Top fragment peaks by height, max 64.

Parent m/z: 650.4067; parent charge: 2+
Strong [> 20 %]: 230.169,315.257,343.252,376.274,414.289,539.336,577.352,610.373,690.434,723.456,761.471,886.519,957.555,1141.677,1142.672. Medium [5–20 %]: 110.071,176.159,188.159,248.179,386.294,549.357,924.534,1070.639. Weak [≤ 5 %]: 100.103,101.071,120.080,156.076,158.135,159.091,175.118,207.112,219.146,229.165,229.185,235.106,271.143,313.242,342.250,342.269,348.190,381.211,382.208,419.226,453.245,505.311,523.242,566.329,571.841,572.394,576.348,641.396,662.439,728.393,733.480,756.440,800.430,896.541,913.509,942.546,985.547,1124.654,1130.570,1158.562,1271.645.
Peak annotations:
* 230.169 = tag ion
* 343.252 = b(1)
* 414.289 = b(2)
* 610.373 = y(3)
* 577.352 = b(3)
* 539.336 = y(2)
* 376.274 = y(1)
* 690.434 = b(4)
* 957.555 = y(6)
* 761.471 = b(5)
* 315.257 = a(1)
* 723.456 = y(4)
* 886.519 = y(5)
* 549.357 = a(3)
* 924.534 = b(6)
* 386.294 = a(2)
* 348.190 = internal-AYL
* 662.439 = a(4)
* 896.541 = a(6)
* 419.226 = internal-AYLA
* 235.106 = internal-AY
* 733.480 = a(5)
* 207.112 = internal-AY-CO
* 641.396 = parent-H2O++
Best match: [TMT6plex]-LAYLAYK[TMT6plex] [almost certain]
Error: -1.2 ppm; Protein: Endothelin-converting enzyme 1 (NEMVEDRAFT_v1g105766, A7S632); Protein's organism: Nematostella vectensis; Order not shown by the fragments: none

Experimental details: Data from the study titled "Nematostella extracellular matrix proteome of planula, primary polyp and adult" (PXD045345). The sample was obtained from Nematostella vectensis. Sample conditions: material: decellularized mesoglea (extracellular matrix). For digestion, trypsin was used. Which instrument? Q Exactive.